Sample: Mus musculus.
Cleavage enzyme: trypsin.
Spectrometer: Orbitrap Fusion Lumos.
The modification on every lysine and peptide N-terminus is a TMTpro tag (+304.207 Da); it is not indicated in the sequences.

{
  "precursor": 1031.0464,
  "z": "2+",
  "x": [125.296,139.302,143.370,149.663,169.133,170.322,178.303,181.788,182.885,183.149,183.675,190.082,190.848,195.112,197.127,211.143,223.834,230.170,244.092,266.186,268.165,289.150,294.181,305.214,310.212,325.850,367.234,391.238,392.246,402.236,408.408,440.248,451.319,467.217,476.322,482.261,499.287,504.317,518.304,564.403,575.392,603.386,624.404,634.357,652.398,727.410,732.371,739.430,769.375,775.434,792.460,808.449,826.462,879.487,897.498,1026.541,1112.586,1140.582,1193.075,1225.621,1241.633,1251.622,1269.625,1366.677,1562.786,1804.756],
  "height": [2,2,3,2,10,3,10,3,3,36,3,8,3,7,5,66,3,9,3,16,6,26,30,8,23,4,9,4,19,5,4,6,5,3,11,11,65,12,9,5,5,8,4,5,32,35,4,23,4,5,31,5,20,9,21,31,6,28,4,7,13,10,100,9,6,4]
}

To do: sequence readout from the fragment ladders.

Taking the precursor at m/z 1031.0464 with its charge of 2+, we get a neutral mass of 2060.078 Da.

y ladder, starting at 19.018 for water plus a proton, read from the C-terminus:
y2 190.082: +171.064 = a gap that fits G + N (order open)
y3 289.150: +99.068 = V
y4 402.236: +113.086 = L/I
y5 499.287: +97.051 = P
y ion 792.460: +293.173 = a gap that fits H + R (order open)
Beyond the last y ion, up to the whole peptide (MH+): 1268.63 = an open gap

b series | from N-terminus | start H+ (1.007):
b1 392.246: +391.239 = S with the terminal +304.21
b3 652.398: +260.152 = a gap that fits F + L/I (order open)
b4 739.430: +87.032 = S
b5 826.462: +87.032 = S
b6 897.498: +71.036 = A
b7 1026.541: +129.043 = E
b8 1140.582: +114.041 = N
b9 1269.625: +129.043 = E
b10 1366.677: +97.052 = P
b12 1562.786: +196.109 = a gap that fits P + V (order open)

That gives S[260.152 Da]SSAENEP[196.109 Da]PLV[171.064 Da]; these steps do not settle the rest. Each L may be isoleucine.

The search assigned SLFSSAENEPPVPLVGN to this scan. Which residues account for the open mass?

The gap of 260.152 is LF, calculated 260.152.
The gap of 196.109 is PV, calculated 196.121.
The gap of 171.064 is GN, calculated 171.064.
Whole peptide: calculated 2060.075 Da, measured 2060.078.

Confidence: firm
Identified fragments: 190.082 y2+, 289.150 y3+, 402.236 y4+, 499.287 y5+, 792.460 y8+, 392.246 b1+, 652.398 b3+, 739.430 b4+, 826.462 b5+, 897.498 b6+, 1026.541 b7+, 1140.582 b8+, 1269.625 b9+, 1366.677 b10+, 1562.786 b12+, 482.261 y5-NH3+, 775.434 y8-NH3+, 808.449 b5-H2O+, 879.487 b6-H2O+, 1251.622 b9-H2O+, 624.404 a3+, 1112.586 a8+, 1241.633 a9+, 169.133 internal PV-CO, 183.149 internal PL-CO, 195.112 internal PP, 197.127 internal PV, 211.143 internal PL, 244.092 internal EN, 294.181 internal PPV, 310.212 internal VPL, 367.234 internal PLVG, 504.317 internal PPVPL, 603.386 internal PPVPLV, 305.214 cleaved tag